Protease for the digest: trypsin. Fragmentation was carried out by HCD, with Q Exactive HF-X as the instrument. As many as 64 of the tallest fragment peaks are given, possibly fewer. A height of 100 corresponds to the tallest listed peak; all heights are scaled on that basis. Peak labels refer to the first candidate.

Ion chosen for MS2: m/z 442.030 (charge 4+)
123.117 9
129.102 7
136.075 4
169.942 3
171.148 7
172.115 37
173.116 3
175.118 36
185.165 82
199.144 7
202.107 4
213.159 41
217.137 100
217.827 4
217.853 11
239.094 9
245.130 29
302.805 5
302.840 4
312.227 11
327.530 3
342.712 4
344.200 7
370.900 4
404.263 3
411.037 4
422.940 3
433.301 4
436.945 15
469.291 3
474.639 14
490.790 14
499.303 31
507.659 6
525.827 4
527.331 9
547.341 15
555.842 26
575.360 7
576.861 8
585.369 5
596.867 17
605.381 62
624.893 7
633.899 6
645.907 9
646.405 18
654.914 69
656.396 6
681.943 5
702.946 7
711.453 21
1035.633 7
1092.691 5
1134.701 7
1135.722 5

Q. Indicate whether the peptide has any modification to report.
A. No, nothing to report.

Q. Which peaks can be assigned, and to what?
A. [(175.118, "y1 +R"), (499.303, "y8 2+"), (555.842, "y9 2+ +L"), (370.900, "y9 3+"), (605.381, "y10 2+ +V"), (654.914, "y11 2+ +V"), (436.945, "y11 3+"), (711.453, "y12 2+ +I"), (474.639, "y12 3+"), (507.659, "y13 3+ +V"), (245.130, "b2 +ML"), (344.200, "b3 +V"), (490.790, "y8-NH3 2+"), (596.867, "y10-NH3 2+"), (645.907, "y11-H2O 2+"), (646.405, "y11-NH3 2+"), (702.946, "y12-NH3 2+"), (217.137, "a2"), (171.148, "internal VV-CO"), (185.165, "internal LV-CO"), (199.144, "internal VV"), (213.159, "internal LV"), (312.227, "internal VIV")]

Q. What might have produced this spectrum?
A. MLVIVVLPVRNSLRR
Conf.: 99%

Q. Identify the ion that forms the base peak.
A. The peak at m/z 217.137 is the ion a2, which here means the first 2 residues (ML), charge 1+, minus CO.

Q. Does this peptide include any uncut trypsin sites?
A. Missed cleavage count: 2; located after R10 and R14.

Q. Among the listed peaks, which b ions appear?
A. b2 and b3.